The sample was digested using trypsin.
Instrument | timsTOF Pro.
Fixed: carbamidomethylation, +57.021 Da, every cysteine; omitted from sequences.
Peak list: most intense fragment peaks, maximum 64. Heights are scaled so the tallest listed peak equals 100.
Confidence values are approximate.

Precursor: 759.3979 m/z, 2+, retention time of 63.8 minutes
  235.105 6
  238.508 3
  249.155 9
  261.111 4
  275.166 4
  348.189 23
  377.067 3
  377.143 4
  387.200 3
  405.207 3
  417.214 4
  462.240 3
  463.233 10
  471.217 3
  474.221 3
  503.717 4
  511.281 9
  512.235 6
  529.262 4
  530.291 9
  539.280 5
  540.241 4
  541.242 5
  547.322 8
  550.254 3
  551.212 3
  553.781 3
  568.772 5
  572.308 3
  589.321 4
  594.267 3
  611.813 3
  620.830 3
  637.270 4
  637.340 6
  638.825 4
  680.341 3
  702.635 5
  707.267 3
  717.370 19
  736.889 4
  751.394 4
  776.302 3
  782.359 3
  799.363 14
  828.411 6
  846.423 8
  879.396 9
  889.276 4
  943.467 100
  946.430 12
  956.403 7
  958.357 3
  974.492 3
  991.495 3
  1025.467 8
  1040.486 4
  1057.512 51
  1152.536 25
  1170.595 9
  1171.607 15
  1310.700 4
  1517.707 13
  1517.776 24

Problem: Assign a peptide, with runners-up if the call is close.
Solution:
1) LAYINPEQALEEK (confidence 99%)

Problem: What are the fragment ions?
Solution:
int(AY) 235.105
b3 348.189
y8-H2O^2 463.233
y9^2 529.262
int(PEQAL) 539.280
y5 589.321
y6 717.370
y7-H2O 828.411
y7 846.423
y8 943.467
y9-NH3 1040.486
y9 1057.512
y10 1170.595
p 1517.776